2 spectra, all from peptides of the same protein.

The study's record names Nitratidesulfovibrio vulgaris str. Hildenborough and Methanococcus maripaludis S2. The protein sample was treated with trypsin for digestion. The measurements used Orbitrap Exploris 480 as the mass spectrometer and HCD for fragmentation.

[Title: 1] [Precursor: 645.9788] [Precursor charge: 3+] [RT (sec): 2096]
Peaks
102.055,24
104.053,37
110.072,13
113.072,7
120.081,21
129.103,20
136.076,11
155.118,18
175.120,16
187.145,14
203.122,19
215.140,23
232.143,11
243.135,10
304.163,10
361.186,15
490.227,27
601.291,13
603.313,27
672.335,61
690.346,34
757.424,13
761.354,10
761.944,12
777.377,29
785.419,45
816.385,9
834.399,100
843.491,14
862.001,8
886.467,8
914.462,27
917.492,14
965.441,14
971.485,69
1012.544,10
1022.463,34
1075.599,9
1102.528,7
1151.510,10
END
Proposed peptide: DRLSEALEGMGSSLEEGR - 0.99
Labelled peaks: 102.055 is immonium E, 104.053 is immonium M, 175.120 is y1, 215.140 is internal-LE-CO, 232.143 is y2, 243.135 is internal-LE, 361.186 is y3, 490.227 is y4, 603.313 is y5, 672.335 is b6, 690.346 is y6, 757.424 is a7, 777.377 is y7, 785.419 is b7, 816.385 is y8-H2O, 834.399 is y8, 886.467 is a8, 914.462 is b8, 965.441 is y9, 971.485 is b9, 1022.463 is y10, 1102.528 is b10, 1151.510 is y11

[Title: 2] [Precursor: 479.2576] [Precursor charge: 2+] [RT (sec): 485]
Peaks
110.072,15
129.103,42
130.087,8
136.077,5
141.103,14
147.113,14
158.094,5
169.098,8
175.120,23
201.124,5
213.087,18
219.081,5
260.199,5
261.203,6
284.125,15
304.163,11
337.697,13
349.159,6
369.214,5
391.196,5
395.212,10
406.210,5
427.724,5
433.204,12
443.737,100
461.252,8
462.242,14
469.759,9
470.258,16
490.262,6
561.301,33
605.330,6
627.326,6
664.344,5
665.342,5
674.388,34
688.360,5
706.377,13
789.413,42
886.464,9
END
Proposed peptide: APDIKEER - 0.99
Labelled peaks: 141.103 is a2, 158.094 is y1-NH3, 169.098 is b2, 175.120 is y1, 213.087 is internal-PD, 284.125 is b3, 304.163 is y2, 337.697 is y5^2+, 395.212 is y6^2+, 433.204 is y3, 443.737 is y7^2+, 561.301 is y4, 674.388 is y5, 789.413 is y6, 886.464 is y7

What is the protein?
YicC family protein (DVU_0898, Q72DN1, Nitratidesulfovibrio vulgaris).

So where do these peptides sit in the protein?
APDIKEER (176-183), DRLSEALEGMGSSLEEGR (189-206).

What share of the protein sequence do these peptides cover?
They account for 26 of the protein's 293 residues (9%).